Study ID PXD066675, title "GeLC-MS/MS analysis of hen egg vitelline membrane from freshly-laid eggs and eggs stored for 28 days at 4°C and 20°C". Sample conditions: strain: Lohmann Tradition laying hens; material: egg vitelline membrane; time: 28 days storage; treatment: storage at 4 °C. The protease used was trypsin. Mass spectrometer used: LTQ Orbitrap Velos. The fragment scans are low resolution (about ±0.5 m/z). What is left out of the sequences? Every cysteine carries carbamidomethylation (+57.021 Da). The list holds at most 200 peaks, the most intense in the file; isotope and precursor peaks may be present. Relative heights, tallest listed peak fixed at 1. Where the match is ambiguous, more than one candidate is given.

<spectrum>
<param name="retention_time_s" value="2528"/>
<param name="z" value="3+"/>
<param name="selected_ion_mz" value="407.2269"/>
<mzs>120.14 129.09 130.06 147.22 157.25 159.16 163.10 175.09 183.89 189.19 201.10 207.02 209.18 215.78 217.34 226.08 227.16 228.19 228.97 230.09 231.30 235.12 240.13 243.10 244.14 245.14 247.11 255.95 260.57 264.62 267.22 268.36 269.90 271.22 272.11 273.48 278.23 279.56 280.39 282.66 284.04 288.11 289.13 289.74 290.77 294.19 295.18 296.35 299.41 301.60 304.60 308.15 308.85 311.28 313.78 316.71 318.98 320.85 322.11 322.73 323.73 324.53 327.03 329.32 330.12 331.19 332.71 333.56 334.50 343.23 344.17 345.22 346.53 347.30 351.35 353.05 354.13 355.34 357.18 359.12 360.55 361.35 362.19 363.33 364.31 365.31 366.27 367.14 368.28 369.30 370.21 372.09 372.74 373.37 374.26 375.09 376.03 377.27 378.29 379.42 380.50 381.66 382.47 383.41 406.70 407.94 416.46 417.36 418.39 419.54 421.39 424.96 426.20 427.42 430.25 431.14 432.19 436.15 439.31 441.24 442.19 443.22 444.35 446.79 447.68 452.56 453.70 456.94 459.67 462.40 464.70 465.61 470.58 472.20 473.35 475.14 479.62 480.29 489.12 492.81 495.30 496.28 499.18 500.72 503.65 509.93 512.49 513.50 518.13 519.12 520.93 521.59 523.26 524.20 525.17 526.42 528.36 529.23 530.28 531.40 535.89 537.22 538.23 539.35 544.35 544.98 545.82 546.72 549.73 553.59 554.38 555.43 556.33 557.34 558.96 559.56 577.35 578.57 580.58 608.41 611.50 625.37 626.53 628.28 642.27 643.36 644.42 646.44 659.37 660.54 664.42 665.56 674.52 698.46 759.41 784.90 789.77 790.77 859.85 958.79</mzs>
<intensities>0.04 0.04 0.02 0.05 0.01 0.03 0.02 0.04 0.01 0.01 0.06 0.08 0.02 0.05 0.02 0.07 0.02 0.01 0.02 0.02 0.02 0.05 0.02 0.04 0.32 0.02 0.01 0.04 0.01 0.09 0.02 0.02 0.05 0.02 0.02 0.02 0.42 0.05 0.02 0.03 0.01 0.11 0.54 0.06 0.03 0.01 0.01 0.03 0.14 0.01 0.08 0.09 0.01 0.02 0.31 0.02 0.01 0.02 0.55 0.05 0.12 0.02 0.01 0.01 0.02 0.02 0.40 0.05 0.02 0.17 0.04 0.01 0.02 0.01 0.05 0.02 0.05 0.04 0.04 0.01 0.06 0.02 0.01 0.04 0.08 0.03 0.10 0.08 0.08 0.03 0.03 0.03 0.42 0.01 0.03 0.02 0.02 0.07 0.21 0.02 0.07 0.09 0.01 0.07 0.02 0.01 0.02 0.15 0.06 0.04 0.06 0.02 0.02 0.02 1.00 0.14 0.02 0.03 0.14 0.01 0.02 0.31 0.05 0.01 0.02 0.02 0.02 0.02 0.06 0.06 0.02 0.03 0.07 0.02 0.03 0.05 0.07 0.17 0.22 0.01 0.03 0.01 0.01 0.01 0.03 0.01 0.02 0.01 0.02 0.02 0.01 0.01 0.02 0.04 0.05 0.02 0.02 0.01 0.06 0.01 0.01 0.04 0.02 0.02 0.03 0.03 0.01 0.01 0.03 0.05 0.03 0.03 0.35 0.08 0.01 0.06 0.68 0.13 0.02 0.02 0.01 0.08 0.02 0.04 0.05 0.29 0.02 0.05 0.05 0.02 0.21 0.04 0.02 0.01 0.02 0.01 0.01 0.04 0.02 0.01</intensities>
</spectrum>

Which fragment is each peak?
y2 +PK 244.14, y3 +V 343.23, y4 +S 430.25, y5 +F 577.35, y5^2+ 289.13, y6 +S 664.42, y6^2+ 332.71, b2 +NK 243.10, b4 +AE 443.22, b5 +L 556.33, b6 +S 643.36, b6^2+ 322.11, b8^2+ +FS 439.31, y6-H2O^2+ 323.73, b6-H2O 625.37, y9^2+ or b9^2+ 489.12, imm(F) 120.14, y4 isotope 431.14, b4 isotope 444.35, b5 isotope 557.34, b6-H2O isotope 626.53, b6 isotope 644.42, y6 isotope 665.56

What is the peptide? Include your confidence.
NKAELSFSVPK
Estimated probability: 99%

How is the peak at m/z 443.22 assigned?
Assignment for m/z 443.22: b4, i.e. the first 4 residues (NKAE), charge 1+.